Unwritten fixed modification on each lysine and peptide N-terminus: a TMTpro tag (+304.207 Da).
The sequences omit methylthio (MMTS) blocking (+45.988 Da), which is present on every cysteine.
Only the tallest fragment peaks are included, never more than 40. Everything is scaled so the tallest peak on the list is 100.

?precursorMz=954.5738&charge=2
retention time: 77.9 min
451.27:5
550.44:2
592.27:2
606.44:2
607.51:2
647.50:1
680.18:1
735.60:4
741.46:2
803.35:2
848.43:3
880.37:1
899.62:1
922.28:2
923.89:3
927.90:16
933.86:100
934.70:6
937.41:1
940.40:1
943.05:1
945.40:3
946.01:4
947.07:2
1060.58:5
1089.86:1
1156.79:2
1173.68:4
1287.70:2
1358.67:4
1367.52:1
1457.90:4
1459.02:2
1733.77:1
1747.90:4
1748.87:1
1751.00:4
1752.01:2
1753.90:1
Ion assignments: [(451.27, "y1 +K"), (550.44, "y2 +V"), (735.60, "y4 +NA"), (848.43, "y5 +L"), (592.27, "b3 +TGE"), (1060.58, "b7"), (1173.68, "b8 +L"), (1287.70, "b9 +N"), (1358.67, "b10 +A"), (1457.90, "b11 +V"), (1459.02, "b11 M+1")]
Peptide call: TGELNQLLNAVK [99%]
Formula: C72[13C]14H148N18[15N]4O25; Share of listed intensity explained: 17%; Bonds covered: 6 of 11; Source protein: Thyroid receptor-interacting protein 11 (TRIP11, Q15643); Precursor neutral mass: 1907.133 Da

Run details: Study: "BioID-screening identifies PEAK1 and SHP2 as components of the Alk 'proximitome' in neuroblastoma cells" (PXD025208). Organism(s): Homo sapiens. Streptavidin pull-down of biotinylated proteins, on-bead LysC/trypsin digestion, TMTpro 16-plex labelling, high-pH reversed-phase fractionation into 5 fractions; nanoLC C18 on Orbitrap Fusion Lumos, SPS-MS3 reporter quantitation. Sample conditions: strain: neuroblastoma cell line expressing inducible ALK-BirA*; material: cells; extract: streptavidin pull-down of biotinylated proteins. Proteins were digested with trypsin. The peptide ions were fragmented by CID; the mass spectrometer was Orbitrap Fusion Lumos. Fragment masses are of low resolution, good to about 0.5 m/z.